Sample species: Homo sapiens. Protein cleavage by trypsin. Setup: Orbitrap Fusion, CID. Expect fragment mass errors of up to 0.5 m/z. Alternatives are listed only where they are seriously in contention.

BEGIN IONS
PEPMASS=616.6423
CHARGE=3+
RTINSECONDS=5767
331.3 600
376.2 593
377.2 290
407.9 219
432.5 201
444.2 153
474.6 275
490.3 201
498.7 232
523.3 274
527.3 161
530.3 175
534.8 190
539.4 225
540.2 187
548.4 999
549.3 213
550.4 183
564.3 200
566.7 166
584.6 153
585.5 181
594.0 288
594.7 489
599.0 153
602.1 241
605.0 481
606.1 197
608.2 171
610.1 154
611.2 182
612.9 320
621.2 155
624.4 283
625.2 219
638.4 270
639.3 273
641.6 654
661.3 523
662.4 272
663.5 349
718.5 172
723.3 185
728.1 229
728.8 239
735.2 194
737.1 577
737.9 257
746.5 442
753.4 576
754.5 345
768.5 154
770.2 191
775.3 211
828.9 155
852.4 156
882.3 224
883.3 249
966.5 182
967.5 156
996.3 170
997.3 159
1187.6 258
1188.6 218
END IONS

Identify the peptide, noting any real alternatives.
HINMDGTINVDDFK(+229.16) (0.99)

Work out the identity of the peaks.
376.2 -> y1, 498.7 -> b9++, 523.3 -> y2, 539.4 -> b10-H2O++, 548.4 -> b10++, 611.2 -> b5, 638.4 -> y3, 663.5 -> b12++, 737.1 -> b13++, 753.4 -> y4, 754.5 -> y4 isotope, 852.4 -> y5, 882.3 -> b8, 966.5 -> y6, 996.3 -> b9

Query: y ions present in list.
y1, y2, y3, y4, y5 and y6.

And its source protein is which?
U5 small nuclear ribonucleoprotein 200 kDa helicase (SNRNP200, O75643), residues 524 to 537.

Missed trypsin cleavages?
None present.